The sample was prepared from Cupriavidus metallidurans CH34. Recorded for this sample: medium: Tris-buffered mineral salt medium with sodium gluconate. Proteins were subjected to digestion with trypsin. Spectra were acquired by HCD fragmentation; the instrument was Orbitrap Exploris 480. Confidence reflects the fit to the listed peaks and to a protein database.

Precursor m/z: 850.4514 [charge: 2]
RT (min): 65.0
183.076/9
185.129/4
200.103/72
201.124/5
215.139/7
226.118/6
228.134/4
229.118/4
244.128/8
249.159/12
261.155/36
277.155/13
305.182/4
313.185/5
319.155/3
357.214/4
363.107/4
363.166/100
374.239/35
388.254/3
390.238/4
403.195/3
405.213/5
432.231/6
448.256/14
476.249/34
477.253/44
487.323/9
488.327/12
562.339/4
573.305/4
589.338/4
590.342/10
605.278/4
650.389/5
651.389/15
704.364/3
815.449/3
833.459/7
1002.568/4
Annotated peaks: a(2) (201.124), b(2) (229.118), y(3) (305.182), y(6) (590.342), y(10) (1002.568)
Sequences that fit:
  DLQGQGVNVQATAIGTK 90%
Modified residues: none
Formula: C71H122N22O26
Monoisotopic mass: 1698.8901 Da
Cleavages seen: 4 of 16
Protein: ATP synthase gamma chain (atpG, Q1LHK9)
Residues: 105-121
Stretches of unproven order: D1-L2, Q3-V7, N8-A11, T12-I14, G15-K17